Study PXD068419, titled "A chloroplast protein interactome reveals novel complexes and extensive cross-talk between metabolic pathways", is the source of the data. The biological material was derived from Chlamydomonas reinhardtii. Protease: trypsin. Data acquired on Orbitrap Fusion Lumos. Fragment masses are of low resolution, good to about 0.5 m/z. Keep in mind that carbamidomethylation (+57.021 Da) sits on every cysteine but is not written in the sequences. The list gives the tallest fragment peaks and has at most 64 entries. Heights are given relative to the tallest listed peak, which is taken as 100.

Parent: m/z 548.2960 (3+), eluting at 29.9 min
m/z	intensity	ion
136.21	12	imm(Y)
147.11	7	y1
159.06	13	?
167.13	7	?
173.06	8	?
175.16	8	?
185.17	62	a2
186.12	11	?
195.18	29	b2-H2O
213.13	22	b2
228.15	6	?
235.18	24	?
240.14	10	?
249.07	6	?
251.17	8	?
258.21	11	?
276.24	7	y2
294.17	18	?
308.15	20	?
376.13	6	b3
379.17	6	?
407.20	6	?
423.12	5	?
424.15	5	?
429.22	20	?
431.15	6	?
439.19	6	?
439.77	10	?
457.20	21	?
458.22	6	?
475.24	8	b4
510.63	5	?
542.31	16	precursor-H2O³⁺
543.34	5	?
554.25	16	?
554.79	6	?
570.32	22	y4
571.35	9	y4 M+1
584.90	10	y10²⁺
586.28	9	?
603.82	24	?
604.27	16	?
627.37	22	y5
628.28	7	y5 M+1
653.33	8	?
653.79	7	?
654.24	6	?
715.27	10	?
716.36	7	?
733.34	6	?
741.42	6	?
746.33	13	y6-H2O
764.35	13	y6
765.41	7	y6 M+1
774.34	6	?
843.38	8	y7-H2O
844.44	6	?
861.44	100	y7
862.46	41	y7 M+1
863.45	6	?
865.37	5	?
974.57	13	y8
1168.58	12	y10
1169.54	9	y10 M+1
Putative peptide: VIYVGHIPHGFFEK [99%]
Modified residues: none
Chemical formula: C81H115N19O18
Precursor mass error: -0.4 ppm
Intensity explained: 53%
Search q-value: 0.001
Source protein: Uncharacterized protein (CHLRE_08g368500v5, A8J450)
Stretches of unproven order: V1-I2, G5-H6